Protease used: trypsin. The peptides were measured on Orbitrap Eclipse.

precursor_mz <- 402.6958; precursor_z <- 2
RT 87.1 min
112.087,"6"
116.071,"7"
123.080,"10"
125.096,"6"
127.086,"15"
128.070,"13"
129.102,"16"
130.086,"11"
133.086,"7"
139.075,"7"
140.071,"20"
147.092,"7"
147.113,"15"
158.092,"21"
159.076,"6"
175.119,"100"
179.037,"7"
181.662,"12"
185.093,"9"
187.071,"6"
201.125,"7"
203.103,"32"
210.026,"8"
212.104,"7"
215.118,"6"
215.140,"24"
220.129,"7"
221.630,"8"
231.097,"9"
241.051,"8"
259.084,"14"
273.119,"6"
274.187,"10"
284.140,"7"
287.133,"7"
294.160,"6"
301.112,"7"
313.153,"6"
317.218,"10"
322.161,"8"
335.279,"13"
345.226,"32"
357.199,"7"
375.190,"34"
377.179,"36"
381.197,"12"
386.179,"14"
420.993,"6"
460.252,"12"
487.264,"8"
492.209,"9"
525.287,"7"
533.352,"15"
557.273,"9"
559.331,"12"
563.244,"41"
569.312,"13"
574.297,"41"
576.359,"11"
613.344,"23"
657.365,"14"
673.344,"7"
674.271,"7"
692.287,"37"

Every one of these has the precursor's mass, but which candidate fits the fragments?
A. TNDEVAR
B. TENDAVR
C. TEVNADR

TENDAVR, candidate B.

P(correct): 98%
Assignments:
Imm-R-NH3 112.087
y1-NH3 158.092
y1 175.119
a2 203.103
b2 231.097
y2 274.187
internal-NDA 301.112
y3 345.226
y4 460.252
y5-NH3 557.273
y5 574.297